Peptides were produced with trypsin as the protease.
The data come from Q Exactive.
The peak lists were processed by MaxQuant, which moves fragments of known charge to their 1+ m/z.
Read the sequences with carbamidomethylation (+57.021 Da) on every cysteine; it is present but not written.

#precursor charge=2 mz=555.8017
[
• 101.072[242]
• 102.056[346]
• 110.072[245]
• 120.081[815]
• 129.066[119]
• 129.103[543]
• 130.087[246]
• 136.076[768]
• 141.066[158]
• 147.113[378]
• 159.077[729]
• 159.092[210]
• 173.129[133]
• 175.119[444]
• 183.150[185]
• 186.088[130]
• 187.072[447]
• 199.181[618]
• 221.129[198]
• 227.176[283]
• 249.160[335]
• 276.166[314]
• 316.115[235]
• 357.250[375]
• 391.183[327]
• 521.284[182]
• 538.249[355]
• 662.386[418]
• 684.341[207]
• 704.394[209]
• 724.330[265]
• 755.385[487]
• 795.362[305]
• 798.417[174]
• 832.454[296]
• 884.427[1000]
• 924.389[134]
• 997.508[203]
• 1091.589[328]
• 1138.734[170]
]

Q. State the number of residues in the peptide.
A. Peptide length = 9 residues.

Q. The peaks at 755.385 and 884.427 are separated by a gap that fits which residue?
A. Delta = 129.042; match: glutamate (E) (residue mass 129.043).

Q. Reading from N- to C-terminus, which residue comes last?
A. R, arginine.

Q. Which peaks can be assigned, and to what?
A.
* 175.119 = y1 +R
* 521.284 = y4 +AFQ
* 684.341 = y5 +Y
* 755.385 = y6 +A
* 884.427 = y7 +E
* 997.508 = y8 +L
* 227.176 = b2 +IL
* 199.181 = a2
* 101.072 = Q immonium
* 102.056 = E immonium
* 120.081 = F immonium
* 136.076 = Y immonium

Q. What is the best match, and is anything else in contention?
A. ILEAYAFQR
Match probability: 99%
Next best: none